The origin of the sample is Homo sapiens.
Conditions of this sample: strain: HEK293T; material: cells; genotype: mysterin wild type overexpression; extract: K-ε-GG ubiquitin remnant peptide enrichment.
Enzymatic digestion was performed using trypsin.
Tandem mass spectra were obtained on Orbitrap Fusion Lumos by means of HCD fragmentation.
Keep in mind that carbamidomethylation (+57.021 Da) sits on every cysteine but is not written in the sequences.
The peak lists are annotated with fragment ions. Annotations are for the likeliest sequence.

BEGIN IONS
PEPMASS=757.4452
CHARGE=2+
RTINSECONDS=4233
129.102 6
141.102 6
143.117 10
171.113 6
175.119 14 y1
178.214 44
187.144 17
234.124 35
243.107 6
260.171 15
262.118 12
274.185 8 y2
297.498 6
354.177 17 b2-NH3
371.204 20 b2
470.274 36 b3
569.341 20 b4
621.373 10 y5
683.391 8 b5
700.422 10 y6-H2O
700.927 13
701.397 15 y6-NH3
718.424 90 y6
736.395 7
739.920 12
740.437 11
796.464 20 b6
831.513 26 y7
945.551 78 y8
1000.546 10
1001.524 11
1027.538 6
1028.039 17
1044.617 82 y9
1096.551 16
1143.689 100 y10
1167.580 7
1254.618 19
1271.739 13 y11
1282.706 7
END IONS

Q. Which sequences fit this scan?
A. K[+114.0429]QVVNIPSFIVR 99%

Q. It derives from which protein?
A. Small ribosomal subunit protein uS4 (RPS9, P46781), residues 139 to 150.

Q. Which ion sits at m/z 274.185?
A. m/z 274.185 corresponds to y2, i.e. the last 2 residues (VR), charge 1+.

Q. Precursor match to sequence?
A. Error in ppm: -1.2 (calculated m/z 757.4461).

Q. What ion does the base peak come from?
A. The peak at m/z 1143.689 is the ion y10, which here means the last 10 residues (VVNIPSFIVR), charge 1+.